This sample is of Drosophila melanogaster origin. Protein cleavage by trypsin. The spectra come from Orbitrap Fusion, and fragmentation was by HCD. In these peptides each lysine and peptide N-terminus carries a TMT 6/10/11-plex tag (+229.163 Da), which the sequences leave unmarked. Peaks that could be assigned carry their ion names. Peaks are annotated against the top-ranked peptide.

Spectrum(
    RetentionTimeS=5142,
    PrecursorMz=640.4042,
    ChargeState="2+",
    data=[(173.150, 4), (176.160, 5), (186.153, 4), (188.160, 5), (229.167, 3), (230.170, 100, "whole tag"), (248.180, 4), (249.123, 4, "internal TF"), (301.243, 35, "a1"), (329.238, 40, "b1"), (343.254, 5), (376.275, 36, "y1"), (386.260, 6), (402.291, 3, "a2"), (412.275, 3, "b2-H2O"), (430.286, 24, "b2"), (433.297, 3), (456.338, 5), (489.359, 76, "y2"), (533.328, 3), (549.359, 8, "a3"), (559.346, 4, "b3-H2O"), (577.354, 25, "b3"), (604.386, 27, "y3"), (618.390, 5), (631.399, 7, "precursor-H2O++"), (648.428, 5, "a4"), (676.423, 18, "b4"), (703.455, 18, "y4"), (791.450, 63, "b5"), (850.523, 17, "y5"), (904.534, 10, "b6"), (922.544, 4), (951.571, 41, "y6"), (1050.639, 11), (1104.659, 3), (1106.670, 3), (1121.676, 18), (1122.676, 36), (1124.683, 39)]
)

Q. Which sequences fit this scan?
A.
#1 VTFVDLK 99%

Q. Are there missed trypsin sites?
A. None.